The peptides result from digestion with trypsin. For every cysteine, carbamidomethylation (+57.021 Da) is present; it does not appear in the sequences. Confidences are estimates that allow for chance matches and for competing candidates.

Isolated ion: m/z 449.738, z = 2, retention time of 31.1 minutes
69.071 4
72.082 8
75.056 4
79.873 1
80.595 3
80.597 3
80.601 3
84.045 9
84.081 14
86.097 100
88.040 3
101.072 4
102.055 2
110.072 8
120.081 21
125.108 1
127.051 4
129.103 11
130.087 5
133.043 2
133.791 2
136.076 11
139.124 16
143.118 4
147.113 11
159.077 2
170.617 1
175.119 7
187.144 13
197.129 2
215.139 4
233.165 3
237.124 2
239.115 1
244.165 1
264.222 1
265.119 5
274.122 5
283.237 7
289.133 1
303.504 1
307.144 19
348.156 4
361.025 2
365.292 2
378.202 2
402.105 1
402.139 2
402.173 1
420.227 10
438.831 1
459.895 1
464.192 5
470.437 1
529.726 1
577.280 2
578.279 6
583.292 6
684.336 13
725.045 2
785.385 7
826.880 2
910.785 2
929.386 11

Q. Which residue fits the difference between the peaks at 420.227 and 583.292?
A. With a residue mass of 163.063, tyrosine (Y) matches the gap of 163.065.

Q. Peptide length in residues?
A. It has 7 residues.

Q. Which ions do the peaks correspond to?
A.
- y1 +K, 147.113
- y2 +C, 307.144
- y3 +L, 420.227
- y4 +Y, 583.292
- y5 +T, 684.336
- y6 +T, 785.385
- b2 +IT, 215.139
- y1-H2O, 129.103
- y1-NH3, 130.087
- y2-H2O, 289.133
- b2-H2O, 197.129
- a2, 187.144
- internal TY-CO, 237.124
- internal TY, 265.119
- internal LC, 274.122
- internal TYL, 378.202
- imm. K-NH3, 84.081
- imm. L/I, 86.097
- imm. C(cam), 133.043
- imm. Y, 136.076

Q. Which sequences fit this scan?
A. ITTYLCK (prob. 0.99)

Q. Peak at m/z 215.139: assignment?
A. At m/z 215.139: b2, corresponding to the first 2 residues (IT), charge 1+.

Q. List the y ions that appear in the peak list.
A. y1, y2, y3, y4, y5 and y6.

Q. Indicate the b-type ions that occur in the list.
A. b2.

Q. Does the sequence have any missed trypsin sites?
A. None were missed.